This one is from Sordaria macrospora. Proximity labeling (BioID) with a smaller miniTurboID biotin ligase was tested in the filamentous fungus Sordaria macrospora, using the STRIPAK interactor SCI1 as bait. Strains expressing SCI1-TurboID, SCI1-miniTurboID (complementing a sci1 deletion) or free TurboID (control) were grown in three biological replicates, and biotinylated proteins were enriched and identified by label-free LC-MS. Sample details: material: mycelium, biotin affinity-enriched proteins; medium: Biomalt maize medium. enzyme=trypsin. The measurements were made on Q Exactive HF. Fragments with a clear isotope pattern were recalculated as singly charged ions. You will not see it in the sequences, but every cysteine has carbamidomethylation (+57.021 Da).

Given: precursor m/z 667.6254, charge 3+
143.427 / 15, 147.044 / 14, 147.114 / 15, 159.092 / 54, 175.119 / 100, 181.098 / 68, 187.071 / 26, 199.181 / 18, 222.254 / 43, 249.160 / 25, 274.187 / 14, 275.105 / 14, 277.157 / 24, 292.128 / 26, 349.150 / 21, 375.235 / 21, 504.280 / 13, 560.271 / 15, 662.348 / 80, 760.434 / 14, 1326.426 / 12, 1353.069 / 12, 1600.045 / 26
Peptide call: YQGADGFGEGDNQGTETVR
How sure: 90%
PTMs: none
Elemental formula: C82H121N25O34
Precursor mass error: +1.8 ppm
From protein: Cryptochrome DASH (SMACR_01274, A0A8S8ZWB4)
Residues: 332-350
Order not fixed by the main ion series: Y1-Q2, A4-Q13, G14-T15
Fragment assignments:
175.12: y(1)
187.07: AD internal
274.19: y(2)
275.11: b(2)-NH3
292.13: b(2)
349.15: b(3)
375.24: y(3)
504.28: y(4)
662.35: y(6)